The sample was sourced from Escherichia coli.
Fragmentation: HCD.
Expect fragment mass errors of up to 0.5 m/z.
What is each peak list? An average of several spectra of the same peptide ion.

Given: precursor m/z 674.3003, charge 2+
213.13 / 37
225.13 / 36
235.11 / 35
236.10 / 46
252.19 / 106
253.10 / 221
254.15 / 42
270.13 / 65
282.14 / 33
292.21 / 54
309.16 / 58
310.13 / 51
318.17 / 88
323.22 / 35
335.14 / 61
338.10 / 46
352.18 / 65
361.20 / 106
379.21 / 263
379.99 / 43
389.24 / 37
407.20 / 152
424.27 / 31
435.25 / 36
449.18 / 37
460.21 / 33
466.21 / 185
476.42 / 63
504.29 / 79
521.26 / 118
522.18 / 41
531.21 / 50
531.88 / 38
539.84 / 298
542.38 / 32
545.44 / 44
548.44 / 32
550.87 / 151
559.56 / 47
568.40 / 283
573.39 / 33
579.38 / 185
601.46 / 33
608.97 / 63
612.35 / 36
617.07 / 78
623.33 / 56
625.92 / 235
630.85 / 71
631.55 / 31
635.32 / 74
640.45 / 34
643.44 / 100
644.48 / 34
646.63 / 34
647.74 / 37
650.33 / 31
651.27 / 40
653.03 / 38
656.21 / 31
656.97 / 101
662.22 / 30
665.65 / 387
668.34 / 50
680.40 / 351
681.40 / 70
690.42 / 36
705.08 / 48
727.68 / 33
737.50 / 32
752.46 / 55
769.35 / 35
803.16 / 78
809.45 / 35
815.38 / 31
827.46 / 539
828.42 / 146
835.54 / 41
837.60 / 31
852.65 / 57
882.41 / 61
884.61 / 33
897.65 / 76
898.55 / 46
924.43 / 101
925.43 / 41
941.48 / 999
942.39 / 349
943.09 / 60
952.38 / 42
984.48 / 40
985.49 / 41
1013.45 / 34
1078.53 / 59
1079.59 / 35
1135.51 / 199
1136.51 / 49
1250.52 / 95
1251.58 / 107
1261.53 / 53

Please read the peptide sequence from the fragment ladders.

The precursor m/z of 674.3003 at charge 2+ translates to a neutral mass of 1346.586 Da.

From a start of water plus a proton (19.018), the y ions read from the C-terminal end:
y? 335.14: +316.12 = an open gap
y? 466.21: +131.07 = M
y? 579.38: +113.17 = L/I
y? 680.40: +101.02 = T
y? 827.46: +147.06 = F
y? 941.48: +114.02 = N
y? 1078.53: +137.05 = H
y? 1135.51: +56.98 = G
y? 1250.52: +115.01 = D
Interval from the last y ion to the full peptide (MH+): 97.07 = P

Stepping through the b ions from the N-terminus, beginning from a proton (1.007):
b2 213.13: +212.12 = a gap that could be D + P, or L/I + V
b3 270.13: +57.00 = G
b4 407.20: +137.07 = H
b5 521.26: +114.06 = N
b6 668.34: +147.08 = F
b7 769.35: +101.01 = T
b8 882.41: +113.06 = L/I
b9 1013.45: +131.04 = M
Final b -> MH+ less water: 316.13 = an open gap

Putting the steps together: PDGHNFTLM(316.12 Da). This is not a full sequence. L is written for L/I.

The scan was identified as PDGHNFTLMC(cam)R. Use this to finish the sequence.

The gap of 316.12 is C(cam)R, calculated 316.132.
Total: 1346.586 Da calculated, 1346.586 Da from the precursor.

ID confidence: firm, 99%
Labelled peaks: {"b2": 213.13, "b3-H2O": 252.19, "b3-NH3": 253.10, "b3": 270.13, "y2-NH3": 318.17, "y2": 335.14, "a4": 379.21, "b4-H2O": 389.24, "b4": 407.20, "y3-NH3": 449.18, "y3": 466.21, "b5-NH3": 504.29, "b5": 521.26, "b5 isotope": 522.18, "y8 2+": 539.84, "y9 2+": 568.40, "y4": 579.38, "y10 2+": 625.92, "b6-H2O": 650.33, "b6-NH3": 651.27, "precursor-H2O 2+": 665.65, "b6": 668.34, "y5": 680.40, "y5 isotope": 681.40, "b7": 769.35, "y6-H2O": 809.45, "y6": 827.46, "y6 isotope": 828.42, "b8": 882.41, "y7-NH3": 924.43, "y7-NH3 isotope": 925.43, "y7": 941.48, "y7 isotope": 942.39, "a9": 985.49, "b9": 1013.45, "y8": 1078.53, "y8 isotope": 1079.59, "y9": 1135.51, "y9 isotope": 1136.51, "y10": 1250.52}